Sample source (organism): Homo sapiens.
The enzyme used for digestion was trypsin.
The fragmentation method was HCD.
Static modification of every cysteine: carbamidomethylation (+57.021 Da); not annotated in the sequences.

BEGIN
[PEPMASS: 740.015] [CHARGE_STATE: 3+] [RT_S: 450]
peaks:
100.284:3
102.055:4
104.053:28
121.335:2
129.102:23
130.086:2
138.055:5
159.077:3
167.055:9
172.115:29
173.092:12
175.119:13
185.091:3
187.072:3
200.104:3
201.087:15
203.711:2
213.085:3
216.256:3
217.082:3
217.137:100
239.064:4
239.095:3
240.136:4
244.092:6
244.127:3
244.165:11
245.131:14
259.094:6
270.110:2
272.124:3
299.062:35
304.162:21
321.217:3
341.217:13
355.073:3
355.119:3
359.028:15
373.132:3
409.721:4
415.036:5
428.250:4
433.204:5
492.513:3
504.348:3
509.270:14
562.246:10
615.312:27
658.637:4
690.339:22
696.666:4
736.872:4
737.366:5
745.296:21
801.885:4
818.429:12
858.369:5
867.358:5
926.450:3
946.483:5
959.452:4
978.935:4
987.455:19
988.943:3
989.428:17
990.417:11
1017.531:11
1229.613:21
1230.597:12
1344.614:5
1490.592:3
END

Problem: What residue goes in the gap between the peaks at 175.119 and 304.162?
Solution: For a gap of 129.043, the match is glutamate (E), with residue mass 129.043.

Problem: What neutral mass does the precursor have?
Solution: 2217.023 Da [(m/z − 1.00728) × 3].

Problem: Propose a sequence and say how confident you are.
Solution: MLGGEEEKDPDAQKKEEER
Conf.: very high

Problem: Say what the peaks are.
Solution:
| m/z | ion |
|---|---|
| 175.119 | y1 |
| 304.162 | y2 |
| 433.204 | y3 |
| 562.246 | y4 |
| 690.339 | y5 |
| 818.429 | y6 |
| 409.721 | y6²⁺ |
| 1017.531 | y8 |
| 509.270 | y8²⁺ |
| 1229.613 | y10 |
| 615.312 | y10²⁺ |
| 736.872 | y12²⁺ |
| 987.455 | y17²⁺ |
| 658.637 | y17³⁺ |
| 245.131 | b2 |
| 989.428 | b9 |
| 978.935 | y17-NH3²⁺ |
| 217.137 | a2 |
| 159.077 | int. GE-CO |
| 185.091 | int. DP-CO |
| 187.072 | int. GE |
| 200.104 | int. AQ |
| 213.085 | int. DP |
| 244.092 | int. GGE |
| 244.127 | int. KD |
| 259.094 | int. EE |
| 102.055 | immonium E |
| 104.053 | immonium M |